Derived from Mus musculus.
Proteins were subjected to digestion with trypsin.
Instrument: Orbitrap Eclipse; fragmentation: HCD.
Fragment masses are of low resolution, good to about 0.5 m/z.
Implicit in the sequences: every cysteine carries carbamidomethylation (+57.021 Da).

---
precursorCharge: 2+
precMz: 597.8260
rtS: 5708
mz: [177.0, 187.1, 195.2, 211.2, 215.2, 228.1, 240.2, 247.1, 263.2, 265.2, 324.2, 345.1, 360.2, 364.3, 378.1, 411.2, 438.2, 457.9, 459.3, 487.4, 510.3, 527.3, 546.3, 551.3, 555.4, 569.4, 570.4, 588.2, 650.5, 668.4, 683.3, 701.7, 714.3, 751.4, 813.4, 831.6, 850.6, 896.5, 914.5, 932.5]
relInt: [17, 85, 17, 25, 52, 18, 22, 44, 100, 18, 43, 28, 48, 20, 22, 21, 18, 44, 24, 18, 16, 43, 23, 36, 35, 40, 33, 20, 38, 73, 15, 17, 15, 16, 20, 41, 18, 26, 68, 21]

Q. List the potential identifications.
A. VSASPLLYTLM
Conf.: 99%

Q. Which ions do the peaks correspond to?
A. y2 at 263.2, y3 at 364.3, y4 at 527.3, y7 at 850.6, b2 at 187.1, b4 at 345.1, b6 at 555.4, b7 at 668.4, b9 at 932.5, b3-H2O at 240.2, b8-H2O at 813.4, b9-H2O at 914.5

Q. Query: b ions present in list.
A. b2, b4, b6, b7 and b9.

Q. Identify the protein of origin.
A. Transferrin receptor protein 1 (Tfrc, Q62351), residues 499 to 509.

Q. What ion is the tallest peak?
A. At m/z 263.2: y2, corresponding to the last 2 residues (LM), charge 1+.